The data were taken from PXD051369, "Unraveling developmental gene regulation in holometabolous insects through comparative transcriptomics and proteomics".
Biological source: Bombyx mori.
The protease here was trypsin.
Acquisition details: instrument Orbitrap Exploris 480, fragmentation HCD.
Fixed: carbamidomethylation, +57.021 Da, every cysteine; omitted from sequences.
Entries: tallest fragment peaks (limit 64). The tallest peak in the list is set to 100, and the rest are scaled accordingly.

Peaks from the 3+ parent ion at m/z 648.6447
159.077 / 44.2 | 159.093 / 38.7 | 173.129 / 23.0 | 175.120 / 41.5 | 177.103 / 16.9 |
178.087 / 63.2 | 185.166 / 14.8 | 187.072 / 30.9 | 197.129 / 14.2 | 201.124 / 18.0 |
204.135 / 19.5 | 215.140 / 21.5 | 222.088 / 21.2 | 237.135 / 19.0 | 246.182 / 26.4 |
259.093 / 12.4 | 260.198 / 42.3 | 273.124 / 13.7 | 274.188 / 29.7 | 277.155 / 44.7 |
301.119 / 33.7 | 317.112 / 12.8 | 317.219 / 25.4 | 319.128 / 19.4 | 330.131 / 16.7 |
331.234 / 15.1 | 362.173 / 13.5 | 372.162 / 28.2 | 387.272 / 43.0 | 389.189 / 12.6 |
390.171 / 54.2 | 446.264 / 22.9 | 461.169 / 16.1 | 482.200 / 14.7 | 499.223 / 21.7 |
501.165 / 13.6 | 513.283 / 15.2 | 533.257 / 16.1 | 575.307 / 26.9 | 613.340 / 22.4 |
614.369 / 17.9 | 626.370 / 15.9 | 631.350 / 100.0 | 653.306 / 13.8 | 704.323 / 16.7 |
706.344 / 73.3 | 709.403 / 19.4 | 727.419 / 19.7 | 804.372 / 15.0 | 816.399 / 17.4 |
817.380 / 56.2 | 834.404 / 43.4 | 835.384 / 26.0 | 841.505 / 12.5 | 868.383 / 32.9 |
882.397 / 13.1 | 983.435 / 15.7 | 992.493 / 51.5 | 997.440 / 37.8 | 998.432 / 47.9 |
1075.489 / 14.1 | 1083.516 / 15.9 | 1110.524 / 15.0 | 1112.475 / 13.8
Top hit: GET[-18.0106]FVHTNELQMEEAVK
Match confidence: moderate, 65%
Alternative assignments: GETFVHT[-18.0106]NELQMEEAVK - very weak, 15%; other - very weak, 20%
Same sequence; the site is what is uncertain.
Annotation under the best match: y6 (706.344), y7-NH3 (817.380), a2 (159.077), y7 (834.404), b9 (997.440), b2 (187.072), y5 (575.307), y2 (246.182), y3 (317.219), y4 (446.264), b9^2+ (499.223), y7-H2O (816.399), EEA internal (330.131), MEEA internal (461.169), b10 (1110.524), HTNE internal (482.200), b6 (653.306)